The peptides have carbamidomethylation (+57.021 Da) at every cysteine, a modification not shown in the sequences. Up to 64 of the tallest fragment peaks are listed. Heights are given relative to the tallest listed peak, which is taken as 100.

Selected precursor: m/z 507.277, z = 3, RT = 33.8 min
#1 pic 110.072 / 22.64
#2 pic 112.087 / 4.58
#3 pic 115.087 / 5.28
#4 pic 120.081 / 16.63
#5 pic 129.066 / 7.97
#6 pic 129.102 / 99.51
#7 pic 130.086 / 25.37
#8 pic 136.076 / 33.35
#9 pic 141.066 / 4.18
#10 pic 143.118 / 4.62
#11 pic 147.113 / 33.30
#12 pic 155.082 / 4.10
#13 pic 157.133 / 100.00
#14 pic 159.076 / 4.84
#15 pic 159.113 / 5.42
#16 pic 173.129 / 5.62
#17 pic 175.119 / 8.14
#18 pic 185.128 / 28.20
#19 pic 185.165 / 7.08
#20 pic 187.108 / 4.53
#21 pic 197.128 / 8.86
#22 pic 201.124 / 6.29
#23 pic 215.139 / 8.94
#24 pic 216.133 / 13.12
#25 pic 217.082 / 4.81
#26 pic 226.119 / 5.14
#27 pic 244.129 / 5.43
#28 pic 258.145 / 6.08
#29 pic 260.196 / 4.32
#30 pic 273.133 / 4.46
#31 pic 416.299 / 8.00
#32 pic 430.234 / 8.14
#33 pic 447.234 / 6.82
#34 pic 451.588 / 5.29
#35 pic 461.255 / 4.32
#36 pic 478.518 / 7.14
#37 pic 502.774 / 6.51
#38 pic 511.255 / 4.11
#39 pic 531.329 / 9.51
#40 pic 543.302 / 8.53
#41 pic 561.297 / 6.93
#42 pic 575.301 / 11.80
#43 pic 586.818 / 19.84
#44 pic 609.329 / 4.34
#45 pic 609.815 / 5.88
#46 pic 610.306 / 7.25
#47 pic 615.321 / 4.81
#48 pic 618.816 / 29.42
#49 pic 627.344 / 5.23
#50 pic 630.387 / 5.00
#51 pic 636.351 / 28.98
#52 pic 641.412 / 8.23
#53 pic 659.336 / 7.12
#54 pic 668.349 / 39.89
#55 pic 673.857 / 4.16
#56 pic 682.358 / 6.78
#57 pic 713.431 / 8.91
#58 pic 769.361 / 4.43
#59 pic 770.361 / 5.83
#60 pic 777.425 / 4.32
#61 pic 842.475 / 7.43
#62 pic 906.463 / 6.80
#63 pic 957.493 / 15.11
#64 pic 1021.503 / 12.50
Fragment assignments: 147.113: y(1) | 260.196: y(2) | 416.299: y(3) | 531.329: y(4) | 630.387: y(5) | 777.425: y(6) | 906.463: y(7) | 1021.503: y(8) | 511.255: y(8)(2+) | 575.301: y(9)(2+) | 618.816: y(10)(2+) | 668.349: y(11)(2+) | 185.128: b(2) | 129.102: y(1)-18 | 130.086: y(1)-17 | 713.431: y(6)-64 | 842.475: y(7)-64 | 957.493: y(8)-64 | 543.302: y(9)-64(2+) | 586.818: y(10)-64(2+) | 609.815: y(10)-18(2+) | 610.306: y(10)-17(2+) | 636.351: y(11)-64(2+) | 659.336: y(11)-18(2+) | 157.133: a(2) | 159.113: internal-VS-28 | 187.108: internal-VS | 216.133: internal-SK | 244.129: internal-KD | 112.087: immonium R-17
Best candidate: AIVSKDEM[+15.9949]VDRIK
How sure: 99%
PTMs: oxidation on M8
Chemical formula: C64H114N18O22S
Calculated monoisotopic mass: 1518.8076 Da
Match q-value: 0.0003
Observed mass: 1518.809 Da
Residues the ladder does not order: A1-I2

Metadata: Sample conditions: organism: Homo sapiens; material: dental calculus (archaeological). Proteins were proteolysed with trypsin. Precursors were fragmented using HCD; instrument: Q Exactive Plus.